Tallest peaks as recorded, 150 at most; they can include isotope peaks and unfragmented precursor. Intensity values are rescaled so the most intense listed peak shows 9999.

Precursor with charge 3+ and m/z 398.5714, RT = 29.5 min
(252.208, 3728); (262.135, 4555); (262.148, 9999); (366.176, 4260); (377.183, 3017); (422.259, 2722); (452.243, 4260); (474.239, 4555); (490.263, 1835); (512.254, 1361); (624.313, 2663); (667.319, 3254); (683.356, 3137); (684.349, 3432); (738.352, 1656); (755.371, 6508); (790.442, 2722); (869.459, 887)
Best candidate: VIIIAGHIDSR, likely; else VILIAGHIDSR, unlikely
I/L variants: identical fragment masses.
Annotated peaks, taking the likeliest candidate: y_2 262.148, y_3 377.183, y_4 490.263, y_6 684.349, y_7 755.371, y_6-NH3 667.319, y_7-NH3 738.352, int. HID 366.176

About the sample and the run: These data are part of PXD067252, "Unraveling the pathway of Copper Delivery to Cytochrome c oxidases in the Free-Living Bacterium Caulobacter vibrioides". The sample under study is from Caulobacter vibrioides NA1000. Experimental condition: strain: NA1000; material: whole cells. The digest was prepared with trypsin. Acquired on timsTOF Pro.